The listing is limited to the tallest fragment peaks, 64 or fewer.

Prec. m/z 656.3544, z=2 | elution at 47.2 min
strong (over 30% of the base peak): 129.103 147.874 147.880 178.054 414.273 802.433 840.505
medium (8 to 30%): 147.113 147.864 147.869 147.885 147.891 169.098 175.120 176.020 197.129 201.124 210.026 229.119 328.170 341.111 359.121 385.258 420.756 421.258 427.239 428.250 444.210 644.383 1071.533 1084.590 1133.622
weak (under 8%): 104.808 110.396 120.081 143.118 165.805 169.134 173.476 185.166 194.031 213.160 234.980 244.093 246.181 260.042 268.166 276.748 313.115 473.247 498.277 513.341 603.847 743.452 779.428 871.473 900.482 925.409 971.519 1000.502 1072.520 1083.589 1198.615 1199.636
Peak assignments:
129.103	y1-H2O
147.113	y1
201.124	a2
229.119	b2
244.093	internal N[+0.9840]GA
246.181	y2
268.166	internal APV
328.170	internal PVM
359.121	internal DN[+0.9840]GA
414.273	y4
420.756	y8++
427.239	internal PVMV
513.341	y5
644.383	y6
743.452	y7
840.505	y8
1083.589	y11
1198.615	y12
Possible peptides:
1. IDN[+0.9840]GAPVMVPAVK (firm, 98%)
Modifications: deamidation on N3 | Calculated monoisotopic mass: 1310.6904 Da | Explained intensity: 39% | Bond coverage: 9 of 12 | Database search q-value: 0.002 | Source protein: Carbohydrate kinase, PfkB family (DVU_0988, Q72DE1) | Location: 228-240 | Species: Nitratidesulfovibrio vulgaris | Observed mass: 1310.694 Da

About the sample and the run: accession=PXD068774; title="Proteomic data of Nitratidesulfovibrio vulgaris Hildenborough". Sample source (organism): Nitratidesulfovibrio vulgaris str. Hildenborough. Experimental condition: strain: Hildenborough DSM 644; material: whole cell pellet; treatment: no sulfamethoxazole; dose: 0 µM; medium: hydrogen, acetate, sulfate; time: day 31, late stationary phase; extract: tryptic digest of crude extract. Cleaved with trypsin. Peptides were fragmented with HCD and the spectra were recorded on Orbitrap Fusion.